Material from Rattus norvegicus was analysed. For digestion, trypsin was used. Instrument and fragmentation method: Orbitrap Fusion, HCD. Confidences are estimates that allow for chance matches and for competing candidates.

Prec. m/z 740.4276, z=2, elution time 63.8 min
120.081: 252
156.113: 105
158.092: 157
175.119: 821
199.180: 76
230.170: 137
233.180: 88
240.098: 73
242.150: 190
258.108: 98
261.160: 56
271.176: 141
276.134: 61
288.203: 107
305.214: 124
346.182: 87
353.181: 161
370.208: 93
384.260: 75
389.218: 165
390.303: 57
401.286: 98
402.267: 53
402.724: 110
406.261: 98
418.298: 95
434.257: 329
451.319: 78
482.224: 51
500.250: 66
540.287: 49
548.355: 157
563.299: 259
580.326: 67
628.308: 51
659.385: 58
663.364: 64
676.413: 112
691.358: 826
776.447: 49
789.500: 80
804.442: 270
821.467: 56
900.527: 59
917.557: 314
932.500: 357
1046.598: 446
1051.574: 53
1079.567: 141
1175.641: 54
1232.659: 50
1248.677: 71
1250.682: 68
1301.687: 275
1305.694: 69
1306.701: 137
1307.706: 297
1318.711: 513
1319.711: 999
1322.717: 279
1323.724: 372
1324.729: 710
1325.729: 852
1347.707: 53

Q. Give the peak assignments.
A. 175.119 y1 +R, 288.203 y2 +I, 401.286 y3 +L, 548.355 y4 +F, 676.413 y5 +Q, 789.500 y6 +L, 917.557 y7 +Q, 1046.598 y8 +E, 434.257 b1 +(+304.21)-E, 563.299 b2 +E, 691.358 b3 +Q, 804.442 b4 +L, 932.500 b5 +Q, 1079.567 b6 +F, 158.092 y1-NH3, 271.176 y2-NH3, 384.260 y3-NH3, 659.385 y5-NH3, 900.527 y7-NH3, 406.261 a1, 663.364 a3, 776.447 a4, 1051.574 a6, 240.098 EQ-H2O internal, 242.150 QL internal, 258.108 EQ internal, 261.160 FL internal, 276.134 QF internal, 370.208 QLQ internal, 389.218 LQF internal, 120.081 F immonium, 305.214 whole tag

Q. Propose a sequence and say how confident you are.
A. (+304.21)-EEQLQFLIR (prob. 99%)

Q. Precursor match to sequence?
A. Taking 740.4282 as the calculated m/z, the error equals -0.8 ppm.

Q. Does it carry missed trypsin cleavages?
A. No missed sites.

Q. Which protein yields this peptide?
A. Phosphatidate cytidylyltransferase 1 (Cds1, O35052), residues 173 to 181.

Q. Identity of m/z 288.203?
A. Ion: y2. m/z: 288.203. Corresponds to the last 2 residues (IR), charge 1+.